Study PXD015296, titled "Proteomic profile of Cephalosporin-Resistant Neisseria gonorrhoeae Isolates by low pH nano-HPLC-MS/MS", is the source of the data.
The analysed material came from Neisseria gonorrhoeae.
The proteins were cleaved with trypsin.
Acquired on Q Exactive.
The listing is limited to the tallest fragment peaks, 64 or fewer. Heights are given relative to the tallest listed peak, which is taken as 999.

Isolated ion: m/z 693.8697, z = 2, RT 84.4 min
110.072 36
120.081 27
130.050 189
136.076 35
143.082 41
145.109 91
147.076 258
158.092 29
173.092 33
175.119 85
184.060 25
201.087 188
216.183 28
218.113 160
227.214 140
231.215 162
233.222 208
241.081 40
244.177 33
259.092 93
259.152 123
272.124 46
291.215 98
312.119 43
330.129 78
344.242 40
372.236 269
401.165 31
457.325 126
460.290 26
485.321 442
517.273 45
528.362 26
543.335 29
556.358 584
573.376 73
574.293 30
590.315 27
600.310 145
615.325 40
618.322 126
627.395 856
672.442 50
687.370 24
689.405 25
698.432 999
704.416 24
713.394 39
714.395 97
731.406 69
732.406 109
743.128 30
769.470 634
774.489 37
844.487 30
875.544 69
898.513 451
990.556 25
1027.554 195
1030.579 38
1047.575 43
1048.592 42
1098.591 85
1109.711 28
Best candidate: (+144.10)-NLLAAAAEEAAAQ (very high, 99%)
PTMs: an iTRAQ 4-plex tag on the N-terminus
Formula: C56[13C]3H99N16[15N]O21
Mass error: -1.7 ppm
Bonds covered: 12 of 12
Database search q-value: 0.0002
Observed mass: 1385.725 Da
Order not fixed by the main ion series: none
Matched peaks:
- 147.08: y1
- 218.11: y2
- 259.15: b1
- 372.24: b2
- 485.32: b3
- 556.36: b4
- 627.40: b5
- 698.43: b6
- 769.47: b7
- 898.51: b8
- 1027.55: b9
- 1098.59: b10
- 130.05: y1-NH3
- 201.09: y2-NH3
- 272.12: y3-NH3
- 344.24: a2
- 457.33: a3
- 528.36: a4
- 143.08: int AA
- 241.08: int EE-H2O
- 259.09: int EE
- 312.12: int AEE-H2O
- 330.13: int AEE
- 401.17: int AAEE
- 145.11: tag ion
Likely also present: (+144.10)-VSEGTLLNAGDTTVLATIR (3+, m/z 692.39): y1 175.12, y4 460.29, b4 517.27, y5 573.38, b5 618.32, y6 672.44, b6 731.41, b7 844.49